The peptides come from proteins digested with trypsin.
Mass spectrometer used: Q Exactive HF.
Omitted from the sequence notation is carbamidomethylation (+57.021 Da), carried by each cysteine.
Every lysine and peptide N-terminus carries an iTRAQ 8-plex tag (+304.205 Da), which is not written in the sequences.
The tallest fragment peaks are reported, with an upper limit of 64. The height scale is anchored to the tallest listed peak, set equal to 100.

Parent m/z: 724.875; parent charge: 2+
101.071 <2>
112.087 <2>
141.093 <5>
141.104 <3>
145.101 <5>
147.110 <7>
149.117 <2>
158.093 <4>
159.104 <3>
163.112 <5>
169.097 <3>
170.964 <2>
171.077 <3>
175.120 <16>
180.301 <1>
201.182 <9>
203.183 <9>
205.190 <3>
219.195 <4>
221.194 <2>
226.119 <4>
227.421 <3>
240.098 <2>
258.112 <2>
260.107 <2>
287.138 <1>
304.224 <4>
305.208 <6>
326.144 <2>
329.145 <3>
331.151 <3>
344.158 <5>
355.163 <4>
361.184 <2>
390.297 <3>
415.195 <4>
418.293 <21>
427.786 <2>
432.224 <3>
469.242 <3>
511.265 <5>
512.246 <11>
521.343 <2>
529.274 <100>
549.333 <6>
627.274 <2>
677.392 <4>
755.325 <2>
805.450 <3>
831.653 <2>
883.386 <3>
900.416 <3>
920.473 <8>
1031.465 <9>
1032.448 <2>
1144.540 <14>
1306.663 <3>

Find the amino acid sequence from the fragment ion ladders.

The precursor appears at m/z 724.875 with charge 2+; its neutral mass is 1447.735 Da.

y fragments, read from the C-terminus, starting with one water and one proton (19.018):
y1 175.120: +156.102 = R
y 361.184: +186.064 = a gap that fits W, or A + D, or E + G (order open)
y 432.224: +71.040 = A
y 529.274: +97.050 = P
y 900.416: +371.142 = an unassigned stretch
y 1031.465: +131.049 = M
Interval from the last y ion to the full peptide (MH+): 417.28 = L/I with the terminal +304.21

b ions in order from the N-terminus, measured from a proton (1.007):
b1 418.293: +417.286 = L/I with the terminal +304.21
b2 549.333: +131.040 = M
b3 677.392: +128.059 = Q
b4 805.450: +128.058 = Q
b5 920.473: +115.023 = D

Result: LMQQDPA[186.064]R, incomplete where a mass is shown. I and L are not distinguished.

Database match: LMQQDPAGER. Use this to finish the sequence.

The gap of 186.064 is GE, calculated 186.064.
Calculated mass 1447.740 Da; observed 1447.735 Da.

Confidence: confident
Marked peaks: y1 (175.120), y3 (361.184), y4 (432.224), y5 (529.274), y8 (900.416), y9 (1031.465), b1 (418.293), b2 (549.333), b3 (677.392), b4 (805.450), b5 (920.473), y1-17 (158.093), y2-17 (287.138), y3-17 (344.158), y4-17 (415.195), y5-18 (511.265), y5-17 (512.246), y6-17 (627.274), y7-17 (755.325), y8-17 (883.386), a1 (390.297), a2 (521.343), internal-PA (169.097), internal-PAG (226.119), internal-MQ (260.107), internal-PAGE (355.163), Q immonium (101.071), R-17 immonium (112.087)